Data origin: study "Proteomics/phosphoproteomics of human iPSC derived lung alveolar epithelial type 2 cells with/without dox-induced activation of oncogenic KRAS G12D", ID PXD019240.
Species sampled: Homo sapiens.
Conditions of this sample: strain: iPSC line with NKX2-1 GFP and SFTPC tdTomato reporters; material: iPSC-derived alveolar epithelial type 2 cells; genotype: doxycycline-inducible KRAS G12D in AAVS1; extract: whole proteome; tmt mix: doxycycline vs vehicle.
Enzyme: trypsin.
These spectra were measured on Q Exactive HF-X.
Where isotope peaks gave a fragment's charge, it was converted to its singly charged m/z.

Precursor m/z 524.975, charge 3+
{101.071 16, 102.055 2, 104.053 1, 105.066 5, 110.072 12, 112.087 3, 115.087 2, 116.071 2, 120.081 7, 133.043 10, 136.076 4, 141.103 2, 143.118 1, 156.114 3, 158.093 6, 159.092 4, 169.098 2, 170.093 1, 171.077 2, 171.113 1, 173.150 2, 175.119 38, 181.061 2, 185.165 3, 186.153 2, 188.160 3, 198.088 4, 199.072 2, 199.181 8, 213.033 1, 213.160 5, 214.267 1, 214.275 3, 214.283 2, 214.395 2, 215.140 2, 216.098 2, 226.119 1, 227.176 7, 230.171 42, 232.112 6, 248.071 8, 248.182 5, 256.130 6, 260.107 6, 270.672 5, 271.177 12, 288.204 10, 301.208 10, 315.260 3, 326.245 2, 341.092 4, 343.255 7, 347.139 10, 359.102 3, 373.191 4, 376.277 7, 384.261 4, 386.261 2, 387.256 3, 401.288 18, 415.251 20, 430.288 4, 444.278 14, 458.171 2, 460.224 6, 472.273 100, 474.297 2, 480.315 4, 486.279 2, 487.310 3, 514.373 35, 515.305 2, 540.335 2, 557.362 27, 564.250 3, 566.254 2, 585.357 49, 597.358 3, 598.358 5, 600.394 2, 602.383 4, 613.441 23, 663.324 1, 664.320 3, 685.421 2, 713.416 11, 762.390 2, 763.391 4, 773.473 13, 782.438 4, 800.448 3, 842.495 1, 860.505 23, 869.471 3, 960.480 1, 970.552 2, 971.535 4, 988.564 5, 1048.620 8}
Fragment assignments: 175.119 y(1) +R; 288.204 y(2) +I; 401.288 y(3) +I; 514.373 y(4) +I; 613.441 y(5) +V; 773.473 y(6) +C(cam); 860.505 y(7) +S; 988.564 y(8) +Q; 301.208 b(1) +(tmt)-A; 415.251 b(2) +N; 472.273 b(3) +G; 585.357 b(4) +L; 713.416 b(5) +Q; 800.448 b(6) +S; 960.480 b(7) +C(cam); 158.093 y(1)-NH3; 271.177 y(2)-NH3; 384.261 y(3)-NH3; 842.495 y(7)-H2O; 970.552 y(8)-H2O; 971.535 y(8)-NH3; 782.438 b(6)-H2O; 387.256 a(2); 444.278 a(3); 557.362 a(4); 685.421 a(5); 143.118 int GL-CO; 171.113 int GL; 185.165 int VI-CO; 198.088 int QS-H2O; 199.181 int II-CO; 213.160 int VI; 216.098 int QS; 227.176 int II; 232.112 int C(cam)V-CO; 248.071 int SC(cam); 260.107 int C(cam)V; 326.245 int VII; 347.139 int SC(cam)V; 373.191 int C(cam)VI; 460.224 int SC(cam)VI; 486.279 int C(cam)VII; 101.071 immonium Q; 112.087 immonium R-NH3; 133.043 immonium C(cam); 230.171 intact tag
Best candidate: (tmt)-ANGLQSC(cam)VIIIR, secure
Calculated monoisotopic mass: 1571.9020 Da
Matched intensity: 77%
Bonds covered: 11 of 11
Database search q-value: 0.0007
Protein match: Zinc finger RNA-binding protein (ZFR, Q96KR1)